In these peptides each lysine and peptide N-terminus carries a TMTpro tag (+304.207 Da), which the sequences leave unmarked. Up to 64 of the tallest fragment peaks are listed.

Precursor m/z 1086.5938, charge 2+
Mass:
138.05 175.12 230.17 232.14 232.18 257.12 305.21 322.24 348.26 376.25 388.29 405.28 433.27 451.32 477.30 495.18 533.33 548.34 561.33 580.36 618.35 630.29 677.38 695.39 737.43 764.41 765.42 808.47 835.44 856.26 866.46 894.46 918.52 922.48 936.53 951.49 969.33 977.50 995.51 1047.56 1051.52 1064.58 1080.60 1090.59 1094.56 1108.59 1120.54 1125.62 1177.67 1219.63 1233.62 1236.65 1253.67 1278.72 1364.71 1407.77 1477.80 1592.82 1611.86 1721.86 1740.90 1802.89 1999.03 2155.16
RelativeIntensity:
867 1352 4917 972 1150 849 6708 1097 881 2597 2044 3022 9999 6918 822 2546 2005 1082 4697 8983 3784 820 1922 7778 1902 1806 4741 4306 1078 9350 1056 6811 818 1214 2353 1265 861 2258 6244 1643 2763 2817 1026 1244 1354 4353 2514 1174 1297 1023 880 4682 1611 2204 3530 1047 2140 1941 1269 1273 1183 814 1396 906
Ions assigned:
451.32,y1 +K
580.36,y2 +E
695.39,y3 +D
808.47,y4 +I
936.53,y5 +Q
1064.58,y6 +Q
1177.67,y7 +L
1278.72,y8 +T
1407.77,y9 +E
1611.86,y11 +GF
433.27,b1 +Q
561.33,b2 +Q
618.35,b3 +G
765.42,b4 +F
894.46,b5 +E
995.51,b6 +T
1108.59,b7 +L
1236.65,b8 +Q
1364.71,b9 +Q
1477.80,b10 +I
1592.82,b11 +D
1721.86,b12 +E
677.38,y3-H2O
918.52,y5-H2O
1047.56,y6-NH3
977.50,b6-H2O
1090.59,b7-H2O
1219.63,b8-NH3
405.28,a1
533.33,a2
737.43,a4
866.46,a5
1080.60,a7
257.12,QQ internal
305.21,intact tag
Best candidate: QQGFETLQQIDEK
Confidence in the match: very high
Lower-ranked matches: nothing close
PTMs: only the fixed ones | Chemical formula: C83[13C]14H156N20[15N]4O31 | Backbone bonds with an ion: 12 of 12 | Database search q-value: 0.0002 | Protein match: Protein WWC2 (Wwc2, Q6NXJ0) | Precursor neutral mass: 2171.173 Da | Residues the ladder does not order: none

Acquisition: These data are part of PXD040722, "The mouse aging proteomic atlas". The sample was prepared from Mus musculus. Experimental condition: strain: C57BL/6J; genotype: wild type; mixed in run: ages 6, 15, 24 and 30 months. Digestion: trypsin. Data were collected on Orbitrap Fusion Lumos.